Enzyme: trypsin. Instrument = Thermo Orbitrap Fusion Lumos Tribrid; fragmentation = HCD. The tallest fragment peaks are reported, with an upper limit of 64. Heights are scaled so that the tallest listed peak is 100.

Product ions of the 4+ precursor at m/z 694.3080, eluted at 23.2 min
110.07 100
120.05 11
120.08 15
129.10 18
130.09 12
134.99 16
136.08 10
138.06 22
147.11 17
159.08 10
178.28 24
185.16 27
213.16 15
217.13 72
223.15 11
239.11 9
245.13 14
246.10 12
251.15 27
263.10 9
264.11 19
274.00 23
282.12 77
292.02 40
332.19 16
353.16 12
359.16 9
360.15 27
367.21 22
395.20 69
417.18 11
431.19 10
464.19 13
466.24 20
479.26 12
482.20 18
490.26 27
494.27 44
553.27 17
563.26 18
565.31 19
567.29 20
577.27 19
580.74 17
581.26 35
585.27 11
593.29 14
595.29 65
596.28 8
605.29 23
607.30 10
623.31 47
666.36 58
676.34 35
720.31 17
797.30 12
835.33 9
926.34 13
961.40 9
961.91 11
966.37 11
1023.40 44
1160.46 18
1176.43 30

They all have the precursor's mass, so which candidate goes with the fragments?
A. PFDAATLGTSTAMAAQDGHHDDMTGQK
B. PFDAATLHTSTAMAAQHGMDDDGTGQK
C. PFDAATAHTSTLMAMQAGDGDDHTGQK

B. Matched b and y ions by option: 6 for A, 15 for B and 6 for C.

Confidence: 0.99
Peak assignments: 110.07 = immonium H, 120.08 = immonium F, 129.10 = y1-H2O+, 130.09 = y1-NH3+, 147.11 = y1+, 217.13 = a2+, 245.13 = b2+, 332.19 = y3+, 359.16 = internal DAAT, 360.15 = b3+, 431.19 = b4+, 490.26 = y5+, 580.74 = y11++, 585.27 = b6-H2O+, 605.29 = y6+, 607.30 = b12++, 720.31 = y7+, 835.33 = y8+, 961.40 = y19++, 966.37 = y9+, 1023.40 = y10+, 1160.46 = y11+